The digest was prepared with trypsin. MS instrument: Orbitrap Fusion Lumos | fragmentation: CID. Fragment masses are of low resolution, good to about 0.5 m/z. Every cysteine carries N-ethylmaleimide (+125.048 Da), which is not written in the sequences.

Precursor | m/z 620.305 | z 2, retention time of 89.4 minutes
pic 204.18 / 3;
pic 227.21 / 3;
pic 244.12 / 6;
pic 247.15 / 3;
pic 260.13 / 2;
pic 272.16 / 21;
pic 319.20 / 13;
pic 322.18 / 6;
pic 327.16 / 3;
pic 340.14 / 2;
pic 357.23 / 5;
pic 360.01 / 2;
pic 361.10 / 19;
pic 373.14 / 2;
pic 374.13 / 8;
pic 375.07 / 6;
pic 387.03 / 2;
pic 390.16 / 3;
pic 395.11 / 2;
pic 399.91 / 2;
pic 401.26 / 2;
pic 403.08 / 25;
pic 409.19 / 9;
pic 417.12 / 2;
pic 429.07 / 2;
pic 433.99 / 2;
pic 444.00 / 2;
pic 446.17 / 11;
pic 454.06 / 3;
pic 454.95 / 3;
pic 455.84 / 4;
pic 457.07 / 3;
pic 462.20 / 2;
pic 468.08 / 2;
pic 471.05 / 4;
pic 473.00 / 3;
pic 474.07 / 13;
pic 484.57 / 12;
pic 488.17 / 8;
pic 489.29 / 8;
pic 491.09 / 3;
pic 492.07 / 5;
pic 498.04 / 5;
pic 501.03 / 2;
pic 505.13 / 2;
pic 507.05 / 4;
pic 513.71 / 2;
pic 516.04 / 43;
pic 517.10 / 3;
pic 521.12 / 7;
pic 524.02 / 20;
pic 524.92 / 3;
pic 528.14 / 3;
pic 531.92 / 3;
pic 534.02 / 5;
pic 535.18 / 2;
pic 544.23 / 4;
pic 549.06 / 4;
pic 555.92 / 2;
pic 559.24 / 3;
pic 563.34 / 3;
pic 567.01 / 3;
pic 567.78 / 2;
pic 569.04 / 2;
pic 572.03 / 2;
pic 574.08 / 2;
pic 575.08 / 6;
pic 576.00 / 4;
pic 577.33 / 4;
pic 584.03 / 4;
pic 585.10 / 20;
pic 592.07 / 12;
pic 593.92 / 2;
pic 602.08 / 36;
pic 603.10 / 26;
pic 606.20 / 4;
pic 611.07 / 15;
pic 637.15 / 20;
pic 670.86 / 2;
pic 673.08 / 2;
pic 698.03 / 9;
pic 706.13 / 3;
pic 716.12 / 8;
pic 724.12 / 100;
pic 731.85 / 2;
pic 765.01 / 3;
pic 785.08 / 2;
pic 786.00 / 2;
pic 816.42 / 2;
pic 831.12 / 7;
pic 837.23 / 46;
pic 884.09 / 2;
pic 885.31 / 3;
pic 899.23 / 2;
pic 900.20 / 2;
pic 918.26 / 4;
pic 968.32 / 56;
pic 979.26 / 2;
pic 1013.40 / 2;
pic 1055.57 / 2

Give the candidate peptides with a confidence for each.
1) DGVMISLDSFR [99%]

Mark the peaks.
409.19 = y3 +SFR, 524.02 = y4 +D, 637.15 = y5 +L, 319.20 = y5^2+, 724.12 = y6 +S, 837.23 = y7 +I, 968.32 = y8 +M, 484.57 = y8^2+, 272.16 = b3 +DGV, 403.08 = b4 +M, 516.04 = b5 +I, 716.12 = b7 +SL, 831.12 = b8 +D, 918.26 = b9 +S, 507.05 = y4-NH3, 706.13 = y6-H2O, 498.04 = b5-H2O, 585.10 = b6-H2O, 698.03 = b7-H2O, 611.07 = p-H2O^2+, 517.10 = b5 M+1, 524.92 = y4 M+1

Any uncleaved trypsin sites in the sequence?
Zero.

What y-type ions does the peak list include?
y3, y4, y5, y6, y7 and y8.

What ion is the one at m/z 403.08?
m/z 403.08, ion b4, the first 4 residues (DGVM), charge 1+.

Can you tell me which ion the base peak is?
That peak, m/z 724.12, is y6: the last 6 residues (SLDSFR), charge 1+.